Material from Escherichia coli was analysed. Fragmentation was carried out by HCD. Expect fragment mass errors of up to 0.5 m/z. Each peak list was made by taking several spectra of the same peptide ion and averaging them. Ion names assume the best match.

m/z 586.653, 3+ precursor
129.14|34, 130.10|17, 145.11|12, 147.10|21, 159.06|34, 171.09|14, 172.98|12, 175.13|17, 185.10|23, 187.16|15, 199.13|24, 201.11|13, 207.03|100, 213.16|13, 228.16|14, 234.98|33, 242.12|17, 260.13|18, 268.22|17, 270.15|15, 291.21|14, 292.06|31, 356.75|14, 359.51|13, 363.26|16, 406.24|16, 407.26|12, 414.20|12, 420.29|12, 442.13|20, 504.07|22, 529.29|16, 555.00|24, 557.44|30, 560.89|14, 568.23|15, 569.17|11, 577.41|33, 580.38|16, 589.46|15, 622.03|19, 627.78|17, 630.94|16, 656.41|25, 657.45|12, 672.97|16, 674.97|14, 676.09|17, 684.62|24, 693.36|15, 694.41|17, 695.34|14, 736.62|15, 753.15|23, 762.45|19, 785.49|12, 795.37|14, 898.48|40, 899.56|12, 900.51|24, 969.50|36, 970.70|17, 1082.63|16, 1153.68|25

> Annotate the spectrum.
m/z 147.10: y1 +K
m/z 291.21: y3 +SG
m/z 420.29: y4 +E
m/z 260.13: y5(2+) +V
m/z 656.41: y6 +H
m/z 785.49: y7 +E
m/z 898.48: y8 +L
m/z 969.50: y9 +A
m/z 1082.63: y10 +L
m/z 1153.68: y11 +A
m/z 577.41: y11(2+)
m/z 627.78: y12(2+) +T
m/z 684.62: y13(2+) +I
m/z 762.45: y15(2+) +GV
m/z 234.98: b2 +SF
m/z 292.06: b3 +G
m/z 129.14: y1-18
m/z 207.03: a2
m/z 657.45: y6 M+1
m/z 899.56: y8 M+1
m/z 970.70: y9 M+1

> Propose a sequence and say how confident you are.
SFGVITALALEHVESGK
Chance of being right: 99%

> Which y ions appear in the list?
y1, y3, y4, y5, y6, y7, y8, y9, y10, y11, y12, y13 and y15.

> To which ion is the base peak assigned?
The signal at m/z 207.03 corresponds to a2, namely the first 2 residues (SF), charge 1+, minus CO.